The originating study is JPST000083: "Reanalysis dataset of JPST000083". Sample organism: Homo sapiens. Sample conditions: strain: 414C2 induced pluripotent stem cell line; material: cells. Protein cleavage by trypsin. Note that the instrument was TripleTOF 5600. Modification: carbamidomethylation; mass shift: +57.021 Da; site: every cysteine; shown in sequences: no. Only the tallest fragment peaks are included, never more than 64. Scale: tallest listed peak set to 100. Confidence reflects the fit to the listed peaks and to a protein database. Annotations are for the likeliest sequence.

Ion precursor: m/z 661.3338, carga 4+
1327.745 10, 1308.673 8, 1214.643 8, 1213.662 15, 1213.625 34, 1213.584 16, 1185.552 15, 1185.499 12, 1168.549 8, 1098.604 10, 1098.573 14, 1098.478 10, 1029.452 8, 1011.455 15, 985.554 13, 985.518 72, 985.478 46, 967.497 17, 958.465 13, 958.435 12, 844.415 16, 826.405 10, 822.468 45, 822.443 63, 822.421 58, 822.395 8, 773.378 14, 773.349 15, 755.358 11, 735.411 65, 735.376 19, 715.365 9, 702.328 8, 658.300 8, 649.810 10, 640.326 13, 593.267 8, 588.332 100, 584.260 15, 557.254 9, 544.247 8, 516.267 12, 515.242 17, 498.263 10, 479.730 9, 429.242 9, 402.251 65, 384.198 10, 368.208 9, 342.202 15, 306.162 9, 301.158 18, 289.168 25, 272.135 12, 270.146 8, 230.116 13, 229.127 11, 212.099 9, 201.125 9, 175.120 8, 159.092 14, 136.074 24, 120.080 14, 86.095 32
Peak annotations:
imm. L/I	86.095
imm. F	120.080
imm. Y	136.074
imm. W	159.092
y1	175.120
internal SL	201.125
b3-H2O	212.099
b3	230.116
y2-NH3	272.135
internal LLD	342.202
y3	402.251
y4	588.332
b8	773.349
y6	822.421
b10	958.435
y7-H2O	967.497
y7	985.478
b11-H2O	1011.455
b11	1029.452
b12-H2O	1098.478
y8	1098.573
b13-H2O	1185.499
y9	1213.584
y10-H2O	1308.673
Likeliest peptide: ATGATQQDANASSLLDIYSFWLNR
Match confidence: 0.90
Runners-up: none
Modifications: none
Monoisotopic mass: 2641.2772 Da
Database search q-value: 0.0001
Protein match: Isoform 3 of Nucleolar and coiled-body phosphoprotein 1 (NOLC1, Q14978-3)
Location: 37-60
Neutral mass: 2641.306 Da
Order not shown by the fragments: A1-G3, A4-D8, A9-N10, S12-L15, S19-F20, L22-N23